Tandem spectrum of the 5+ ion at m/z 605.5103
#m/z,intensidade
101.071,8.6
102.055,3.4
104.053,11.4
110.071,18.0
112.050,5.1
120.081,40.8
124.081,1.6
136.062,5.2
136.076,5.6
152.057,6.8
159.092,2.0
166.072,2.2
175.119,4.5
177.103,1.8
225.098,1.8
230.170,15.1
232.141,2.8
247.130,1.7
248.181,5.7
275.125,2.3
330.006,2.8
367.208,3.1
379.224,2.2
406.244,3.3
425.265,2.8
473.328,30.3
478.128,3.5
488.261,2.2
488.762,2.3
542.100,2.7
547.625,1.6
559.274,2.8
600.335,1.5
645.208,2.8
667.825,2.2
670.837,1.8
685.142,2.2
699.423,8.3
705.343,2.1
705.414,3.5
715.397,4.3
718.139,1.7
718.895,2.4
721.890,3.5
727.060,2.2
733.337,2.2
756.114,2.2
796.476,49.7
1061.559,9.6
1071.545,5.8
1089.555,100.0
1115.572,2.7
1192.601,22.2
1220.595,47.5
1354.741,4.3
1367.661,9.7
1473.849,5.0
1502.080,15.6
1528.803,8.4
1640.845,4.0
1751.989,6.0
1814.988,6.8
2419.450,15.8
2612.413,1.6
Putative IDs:
  (tmt)-RLEEMSNMFQSSGVQHHPPEPK(tmt) - 90%
Chemical formula: C125[13C]8H209N35[15N]2O39S2
Mass error: -0.3 ppm
Share of listed intensity explained: 72%
Protein match: StAR-related lipid transfer protein 7, mitochondrial (STARD7, Q9NQZ5)
Residues: 104-125
Organism: Homo sapiens
Neutral mass: 3022.515 Da
Stretches of unproven order: R1-E4, M5-S6, G13-H17, P19-E20, P21-K22
Assignments:
| m/z | ion |
|---|---|
| 101.071 | imm Q |
| 102.055 | imm E |
| 104.053 | imm M |
| 110.071 | imm H |
| 120.081 | imm F |
| 230.170 | intact tag |
| 247.130 | int(HH-CO) |
| 275.125 | int(HH) |
| 379.224 | b4++ |
| 473.328 | y2 |
| 488.261 | b6++ |
| 488.762 | b6++ iso1 |
| 699.423 | y4 |
| 796.476 | y5 |
| 1061.559 | a7 |
| 1071.545 | b7-H2O |
| 1089.555 | b7 |
| 1192.601 | a8 |
| 1220.595 | b8 |
| 1354.741 | y10 |
| 1367.661 | b9 |
| 1528.803 | y12 |

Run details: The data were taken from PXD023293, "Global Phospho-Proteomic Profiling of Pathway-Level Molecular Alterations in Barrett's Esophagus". The analysed material came from Homo sapiens. The sample: material: esophageal biopsy; multiplexed: Barrett's esophagus, paired adjacent normal and non-Barrett's control biopsies. Proteolysis was carried out with trypsin. MS instrument: Q Exactive HF-X. Peaks come from MaxQuant's processed lists, in which most multiply charged fragments are given as 1+.